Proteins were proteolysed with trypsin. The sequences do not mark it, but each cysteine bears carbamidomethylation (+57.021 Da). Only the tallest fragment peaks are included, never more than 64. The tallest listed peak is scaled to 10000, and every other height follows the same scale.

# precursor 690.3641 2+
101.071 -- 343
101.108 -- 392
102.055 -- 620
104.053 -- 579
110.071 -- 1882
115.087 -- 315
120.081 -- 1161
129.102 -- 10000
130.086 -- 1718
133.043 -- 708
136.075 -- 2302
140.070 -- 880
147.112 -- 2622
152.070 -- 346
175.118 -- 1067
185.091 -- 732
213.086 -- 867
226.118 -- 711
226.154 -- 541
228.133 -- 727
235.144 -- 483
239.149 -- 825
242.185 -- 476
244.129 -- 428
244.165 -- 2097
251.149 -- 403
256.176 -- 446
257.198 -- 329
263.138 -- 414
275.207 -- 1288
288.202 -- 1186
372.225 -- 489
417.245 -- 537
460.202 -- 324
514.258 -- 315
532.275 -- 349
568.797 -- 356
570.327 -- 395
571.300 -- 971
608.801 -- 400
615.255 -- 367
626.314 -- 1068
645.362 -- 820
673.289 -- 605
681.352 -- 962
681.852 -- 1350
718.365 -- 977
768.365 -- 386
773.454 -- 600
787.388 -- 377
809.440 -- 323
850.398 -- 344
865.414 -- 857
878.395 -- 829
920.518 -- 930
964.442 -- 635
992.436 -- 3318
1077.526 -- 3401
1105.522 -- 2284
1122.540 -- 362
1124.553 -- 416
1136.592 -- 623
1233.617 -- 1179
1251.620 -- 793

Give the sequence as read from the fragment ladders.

The precursor is at m/z 690.3641, its charge is 2+, and its neutral mass is 1378.714 Da.

The y series goes from the C-terminus, and its starting value is water plus a proton (19.018):
y1 147.112: +128.094 = K
y2 275.207: +128.095 = K
y ion 1124.553: +849.346 = an unassigned stretch
How far from the last y ion to MH+? 255.17 = a gap (could be R + V, in either order)

b series, N-terminal end first, starting from the mass of a proton (1.007):
b2 256.176: +255.169 = a gap (could be R + V, in either order)
b4 571.300: +315.124 = a gap (could be E + W, in either order)
b5 718.365: +147.065 = F
b6 878.395: +160.030 = C(+57.02)
b7 992.436: +114.041 = N
b8 1105.522: +113.086 = L/I
b9 1233.617: +128.095 = K
Between the last b ion and the whole peptide (MH+ - H2O): 128.09 = K

Putting the steps together: [gap 255.169][gap 315.124]FCNLKK. This is not a full sequence. Each L may be isoleucine.

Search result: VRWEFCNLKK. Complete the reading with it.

VR weighs 255.170, for the gap of 255.169.
WE weighs 315.122, for the gap of 315.124.
The whole peptide comes to 1378.718 Da, against 1378.714 measured.

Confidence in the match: high
Fragment ions:
  101.108 imm(K)
  102.055 imm(E)
  120.081 imm(F)
  129.102 y1-H2O
  130.086 y1-NH3
  133.043 imm(C(cam))
  147.112 y1
  239.149 b2-NH3
  256.176 b2
  257.198 y2-H2O
  275.207 y2
  571.300 b4
  608.801 b9-NH3^2
  681.352 parent-H2O^2
  681.852 parent-NH3^2
  718.365 b5
  850.398 a6
  878.395 b6
  964.442 a7
  992.436 b7
  1077.526 a8
  1105.522 b8
  1124.553 y8
  1233.617 b9